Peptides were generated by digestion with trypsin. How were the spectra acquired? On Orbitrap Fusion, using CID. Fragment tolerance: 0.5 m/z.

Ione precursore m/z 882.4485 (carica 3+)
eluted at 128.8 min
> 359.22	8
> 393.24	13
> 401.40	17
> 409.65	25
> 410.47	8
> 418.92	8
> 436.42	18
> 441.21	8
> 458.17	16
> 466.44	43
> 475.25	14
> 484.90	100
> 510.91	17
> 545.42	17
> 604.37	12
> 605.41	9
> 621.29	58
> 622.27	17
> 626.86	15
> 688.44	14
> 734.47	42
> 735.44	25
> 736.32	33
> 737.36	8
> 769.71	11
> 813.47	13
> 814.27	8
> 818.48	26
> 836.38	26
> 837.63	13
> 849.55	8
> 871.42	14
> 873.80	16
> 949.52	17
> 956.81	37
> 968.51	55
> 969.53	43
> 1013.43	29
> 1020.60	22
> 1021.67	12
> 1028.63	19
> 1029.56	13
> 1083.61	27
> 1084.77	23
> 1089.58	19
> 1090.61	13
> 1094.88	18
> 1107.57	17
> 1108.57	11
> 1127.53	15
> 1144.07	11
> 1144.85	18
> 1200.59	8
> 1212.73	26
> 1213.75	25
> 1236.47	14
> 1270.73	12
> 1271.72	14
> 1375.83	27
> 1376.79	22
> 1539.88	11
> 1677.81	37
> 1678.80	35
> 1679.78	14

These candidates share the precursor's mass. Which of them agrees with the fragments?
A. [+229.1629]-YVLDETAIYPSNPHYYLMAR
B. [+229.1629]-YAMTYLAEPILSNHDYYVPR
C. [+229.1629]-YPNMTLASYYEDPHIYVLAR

Pick C, [+229.1629]-YPNMTLASYYEDPHIYVLAR.

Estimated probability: 0.99
Annotated peaks: 359.22: y3, 393.24: b1, 418.92: b5^2, 436.42: y7^2, 484.90: y8^2, 510.91: b7^2, 604.37: b3, 621.29: y5, 622.27: y5 iso1, 688.44: y11^2, 734.47: y6, 813.47: y13^2, 818.48: b5-18, 836.38: b5, 871.42: y7, 949.52: b6, 956.81: b14^2, 968.51: y8, 969.53: y8 iso1, 1020.60: b7, 1083.61: y9, 1084.77: y9 iso1, 1089.58: b8-18, 1094.88: b16^2, 1107.57: b8, 1108.57: b8 iso1, 1127.53: y19^2, 1144.07: b17^2, 1200.59: b18^2, 1212.73: y10, 1213.75: y10 iso1, 1236.47: b19^2, 1270.73: b9, 1375.83: y11, 1376.79: y11 iso1, 1677.81: b12, 1678.80: b12 iso1